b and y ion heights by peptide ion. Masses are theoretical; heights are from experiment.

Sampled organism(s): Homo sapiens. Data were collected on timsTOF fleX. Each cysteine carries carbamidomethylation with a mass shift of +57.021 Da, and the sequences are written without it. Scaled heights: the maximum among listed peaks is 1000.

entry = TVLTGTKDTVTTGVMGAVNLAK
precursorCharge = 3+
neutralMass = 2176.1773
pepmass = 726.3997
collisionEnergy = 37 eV
Mass, Intensity, assignment
753.3976, 256, b15^2
803.4444, 171, y8
817.4269, 159, b17^2
902.5128, 768, y9
917.4938, 146, b9
932.4958, 829, y19^2
959.5342, 1000, y10
980.5246, 134, b20^2
989.0379, 805, y20^2
1016.5623, 720, b10
1060.5819, 671, y11

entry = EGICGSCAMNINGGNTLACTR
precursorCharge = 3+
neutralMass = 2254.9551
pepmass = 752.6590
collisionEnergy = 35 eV
Mass, Intensity, assignment
826.8687, 448, y15^2
835.3073, 1000, b8
892.4305, 103, y8
898.8954, 290, y17^2
949.4520, 290, y9
966.3478, 299, b9
1063.4949, 365, y10
1080.3907, 271, b10
1193.4747, 477, b11

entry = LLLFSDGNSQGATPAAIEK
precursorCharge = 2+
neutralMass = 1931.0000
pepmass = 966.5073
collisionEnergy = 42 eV
Mass, Intensity, assignment
857.4727, 250, y9
947.4833, 702, b9
985.5313, 322, y10
1072.5634, 750, y11
1075.5419, 1000, b10
1186.6062, 524, y12

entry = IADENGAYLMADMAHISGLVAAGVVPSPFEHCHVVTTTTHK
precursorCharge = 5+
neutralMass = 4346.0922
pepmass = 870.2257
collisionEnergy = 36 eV
Mass, Intensity, assignment
802.3476, 742, b15^2
858.8896, 602, b16^2
930.9164, 871, b18^2
939.4518, 505, y16^2
987.4584, 764, b19^2
988.9860, 882, y17^2
1036.9927, 280, b20^2
1038.5201, 591, y18^2
1067.0309, 495, y19^2
1072.5112, 419, b21^2
1078.4874, 269, b10
1102.5494, 419, y20^2
1108.0298, 624, b22^2
1136.5405, 581, b23^2
1138.0680, 624, y21^2
1186.0747, 1000, b24^2
1187.6023, 903, y22^2

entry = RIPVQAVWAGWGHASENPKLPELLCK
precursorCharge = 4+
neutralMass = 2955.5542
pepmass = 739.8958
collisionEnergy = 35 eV
Mass, Intensity, assignment
662.3542, 160, y5
759.4069, 76, y6
764.4777, 333, b7
765.4099, 306, b14^2
846.9406, 361, y15^2
872.4910, 306, y7
873.4471, 174, b16^2
930.4686, 229, b17^2
939.9802, 451, y16^2
950.5571, 201, b8
968.4909, 1000, y17^2
978.9950, 472, b18^2
1004.0095, 493, y18^2
1021.5942, 347, b9
1043.0425, 299, b19^2
1078.6156, 479, b10
1097.0491, 278, y19^2
1099.5845, 236, b20^2
1146.5834, 431, y20^2
1321.7164, 69, b12

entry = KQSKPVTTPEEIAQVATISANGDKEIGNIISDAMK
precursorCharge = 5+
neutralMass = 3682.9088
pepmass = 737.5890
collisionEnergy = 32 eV
Mass, Intensity, assignment
745.8796, 325, y14^2
881.9356, 831, y17^2
938.4777, 1000, y18^2
967.5571, 701, b9
989.0015, 649, y19^2
1024.5200, 766, y20^2

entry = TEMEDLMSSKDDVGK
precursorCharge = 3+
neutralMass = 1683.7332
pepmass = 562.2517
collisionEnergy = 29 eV
Mass, Intensity, assignment
662.3085, 787, y12^2
719.2916, 656, b6
748.3835, 262, y7
792.3500, 246, y14^2
835.4156, 1000, y8
966.4561, 344, y9
1079.5402, 229, y10
1152.4911, 164, b10
1194.5671, 606, y11

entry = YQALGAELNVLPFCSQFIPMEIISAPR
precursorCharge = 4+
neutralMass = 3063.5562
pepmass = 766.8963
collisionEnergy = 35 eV
Mass, Intensity, assignment
785.4516, 77, y7
916.4921, 317, y8
946.9735, 669, y16^2
960.4785, 225, b9
1003.5156, 282, y17^2
1013.5448, 1000, y9
1059.5470, 303, b10
1172.6310, 176, b11

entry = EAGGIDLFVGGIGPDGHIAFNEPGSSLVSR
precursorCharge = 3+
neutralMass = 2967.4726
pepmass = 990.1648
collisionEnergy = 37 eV
Mass, Intensity, assignment
803.3934, 500, b8
891.9421, 260, y17^2
902.4618, 317, b9
920.4528, 493, y18^2
931.4843, 176, y9
959.4833, 106, b10
962.4836, 317, b20^2
976.9949, 373, y19^2
1005.5056, 493, y20^2
1019.5051, 394, b21^2
1034.0164, 1000, y21^2
1045.5272, 148, y10
1083.5505, 253, y22^2
1084.0264, 373, b22^2
1129.5887, 225, b12
1157.0847, 204, y23^2